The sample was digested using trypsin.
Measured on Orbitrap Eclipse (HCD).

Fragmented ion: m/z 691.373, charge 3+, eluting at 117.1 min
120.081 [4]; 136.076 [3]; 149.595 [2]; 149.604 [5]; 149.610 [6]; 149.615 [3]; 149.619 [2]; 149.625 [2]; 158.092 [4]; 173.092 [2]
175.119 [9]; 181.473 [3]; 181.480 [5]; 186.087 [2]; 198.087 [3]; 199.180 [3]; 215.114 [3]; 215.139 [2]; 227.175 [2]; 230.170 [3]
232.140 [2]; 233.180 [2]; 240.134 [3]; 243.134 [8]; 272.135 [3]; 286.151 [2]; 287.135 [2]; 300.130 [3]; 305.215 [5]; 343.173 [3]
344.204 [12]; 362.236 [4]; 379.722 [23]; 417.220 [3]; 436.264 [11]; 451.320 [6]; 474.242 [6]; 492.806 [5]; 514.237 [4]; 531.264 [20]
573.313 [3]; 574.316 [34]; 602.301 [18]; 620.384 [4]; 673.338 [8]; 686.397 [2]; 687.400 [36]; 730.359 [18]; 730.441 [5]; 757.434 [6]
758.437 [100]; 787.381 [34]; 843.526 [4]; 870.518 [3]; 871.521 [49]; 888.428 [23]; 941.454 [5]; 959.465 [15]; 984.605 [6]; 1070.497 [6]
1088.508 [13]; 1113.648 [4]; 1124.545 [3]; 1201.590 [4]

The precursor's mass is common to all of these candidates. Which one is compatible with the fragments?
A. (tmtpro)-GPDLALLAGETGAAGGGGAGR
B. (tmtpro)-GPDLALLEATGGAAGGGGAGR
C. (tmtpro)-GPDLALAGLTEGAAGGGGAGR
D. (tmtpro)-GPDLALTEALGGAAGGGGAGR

B

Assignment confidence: very high
Fragment matches: [(175.119, "y(1)"), (232.140, "y(2)"), (417.220, "y(5)"), (474.242, "y(6)"), (531.264, "y(7)"), (602.301, "y(8)"), (673.338, "y(9)"), (730.359, "y(10)"), (787.381, "y(11)"), (888.428, "y(12)"), (959.465, "y(13)"), (1088.508, "y(14)"), (1201.590, "y(15)"), (362.236, "b(1)"), (574.316, "b(3)"), (687.400, "b(4)"), (758.437, "b(5)"), (871.521, "b(6)"), (984.605, "b(7)"), (1113.648, "b(8)"), (158.092, "y(1)-NH3"), (215.114, "y(2)-NH3"), (286.151, "y(3)-NH3"), (343.173, "y(4)-NH3"), (514.237, "y(7)-NH3"), (941.454, "y(13)-H2O"), (1070.497, "y(14)-H2O"), (730.441, "a(5)"), (843.526, "a(6)"), (173.092, "int AT"), (186.087, "int GGA"), (199.180, "int LL-CO"), (215.139, "int LE-CO"), (227.175, "int LL"), (243.134, "int LE"), (287.135, "int ATGG"), (305.215, "intact tag")]